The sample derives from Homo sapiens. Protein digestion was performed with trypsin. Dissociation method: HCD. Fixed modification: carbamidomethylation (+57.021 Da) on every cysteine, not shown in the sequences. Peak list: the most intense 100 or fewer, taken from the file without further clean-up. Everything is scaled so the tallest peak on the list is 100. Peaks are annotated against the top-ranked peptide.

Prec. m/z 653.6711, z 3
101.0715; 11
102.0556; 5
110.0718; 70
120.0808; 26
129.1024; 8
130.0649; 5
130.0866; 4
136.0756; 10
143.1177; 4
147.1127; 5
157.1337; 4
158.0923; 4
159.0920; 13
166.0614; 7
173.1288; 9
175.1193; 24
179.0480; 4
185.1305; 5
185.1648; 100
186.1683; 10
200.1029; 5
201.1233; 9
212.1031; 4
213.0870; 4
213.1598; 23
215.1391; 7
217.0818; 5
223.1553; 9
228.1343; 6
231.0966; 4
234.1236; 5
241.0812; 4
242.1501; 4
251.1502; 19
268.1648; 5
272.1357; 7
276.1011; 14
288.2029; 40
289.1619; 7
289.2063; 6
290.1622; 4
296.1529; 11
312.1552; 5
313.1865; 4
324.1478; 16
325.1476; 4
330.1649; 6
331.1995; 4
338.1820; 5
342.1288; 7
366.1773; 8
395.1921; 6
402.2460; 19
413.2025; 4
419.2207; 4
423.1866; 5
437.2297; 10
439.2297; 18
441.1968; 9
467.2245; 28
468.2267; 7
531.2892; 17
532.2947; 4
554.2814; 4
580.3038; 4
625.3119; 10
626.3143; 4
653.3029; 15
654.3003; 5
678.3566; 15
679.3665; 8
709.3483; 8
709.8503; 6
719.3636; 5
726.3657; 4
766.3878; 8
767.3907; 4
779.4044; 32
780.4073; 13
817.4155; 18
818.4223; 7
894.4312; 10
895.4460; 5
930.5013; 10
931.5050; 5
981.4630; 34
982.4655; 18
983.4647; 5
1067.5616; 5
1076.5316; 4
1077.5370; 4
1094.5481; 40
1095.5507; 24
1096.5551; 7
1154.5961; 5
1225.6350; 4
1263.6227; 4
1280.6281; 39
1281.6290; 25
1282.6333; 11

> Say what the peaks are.
m/z 175.1193: y1 +R
m/z 289.1619: y2 +N
m/z 402.2460: y3 +I
m/z 531.2892: y4 +E
m/z 678.3566: y5 +F
m/z 779.4044: y6 +T
m/z 894.4312: y7 +D
m/z 981.4630: y8 +S
m/z 1094.5481: y9 +L
m/z 1280.6281: y10 +W
m/z 709.3483: y11 2+ +H
m/z 213.1598: b2 +VI
m/z 158.0923: y1-NH3
m/z 272.1357: y2-NH3
m/z 1076.5316: y9-H2O
m/z 185.1648: a2
m/z 173.1288: internal LS-CO
m/z 201.1233: internal LS
m/z 215.1391: internal IT
m/z 217.0818: internal TD
m/z 223.1553: internal IH-CO
m/z 228.1343: internal IN
m/z 251.1502: internal IH
m/z 296.1529: internal HW-CO
m/z 312.1552: internal ITD-H2O
m/z 324.1478: internal HW
m/z 330.1649: internal ITD
m/z 366.1773: internal DIH
m/z 437.2297: internal IHW
m/z 467.2245: internal TDIH
m/z 102.0556: imm. E
m/z 110.0718: imm. H
m/z 120.0808: imm. F
m/z 159.0920: imm. W
m/z 186.1683: a2 iso1
m/z 325.1476: internal HW iso1
m/z 468.2267: internal TDIH iso1
m/z 532.2947: y4 iso1
m/z 709.8503: y11 2+ iso1
m/z 780.4073: y6 iso1
m/z 982.4655: y8 iso1
m/z 983.4647: y8 iso2
m/z 1077.5370: y9-H2O iso1
m/z 1095.5507: y9 iso1
m/z 1096.5551: y9 iso2
m/z 1281.6290: y10 iso1
m/z 1282.6333: y10 iso2

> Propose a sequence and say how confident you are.
VITDIHWLSDTFEINR
Estimated probability: 0.99

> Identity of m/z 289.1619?
It is y2 at m/z 289.1619: the last 2 residues (NR), charge 1+.

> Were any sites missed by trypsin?
Zero missed sites.